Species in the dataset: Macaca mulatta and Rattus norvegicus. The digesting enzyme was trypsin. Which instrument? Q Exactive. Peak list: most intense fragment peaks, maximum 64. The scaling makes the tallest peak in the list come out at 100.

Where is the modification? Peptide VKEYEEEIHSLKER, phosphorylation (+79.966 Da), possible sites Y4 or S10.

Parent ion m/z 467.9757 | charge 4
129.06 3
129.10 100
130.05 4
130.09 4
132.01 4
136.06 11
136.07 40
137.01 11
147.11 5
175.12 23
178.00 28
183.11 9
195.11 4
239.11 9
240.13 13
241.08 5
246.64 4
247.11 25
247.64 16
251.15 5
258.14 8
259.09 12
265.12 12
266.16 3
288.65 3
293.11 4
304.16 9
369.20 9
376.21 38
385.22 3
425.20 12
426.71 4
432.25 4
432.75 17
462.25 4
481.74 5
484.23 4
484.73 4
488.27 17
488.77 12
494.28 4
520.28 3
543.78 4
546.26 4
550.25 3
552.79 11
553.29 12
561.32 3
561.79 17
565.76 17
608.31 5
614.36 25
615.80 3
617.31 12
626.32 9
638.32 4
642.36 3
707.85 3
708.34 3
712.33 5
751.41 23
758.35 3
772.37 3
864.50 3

The modified residue is S10: VKEYEEEIHS(+79.97)LKER. The site that agrees with y(6)^2 at 425.20, y(7)^2 at 481.74 and y(5) at 712.33 is S10 and not Y4.

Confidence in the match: near certain
Annotation: 175.12 -> y(1) | 304.16 -> y(2) | 432.25 -> y(3) | 712.33 -> y(5) | 425.20 -> y(6)^2 | 481.74 -> y(7)^2 | 546.26 -> y(8)^2 | 520.28 -> b(4) | 614.36 -> y(5)-H3PO4 | 751.41 -> y(6)-H3PO4 | 376.21 -> y(6)-H3PO4^2 | 864.50 -> y(7)-H3PO4 | 432.75 -> y(7)-H3PO4^2 | 561.79 -> y(9)-H3PO4^2 | 626.32 -> y(10)-H3PO4^2 | 707.85 -> y(11)-H3PO4^2 | 772.37 -> y(12)-H3PO4^2 | 550.25 -> internal-KEYE | 136.07 -> imm Y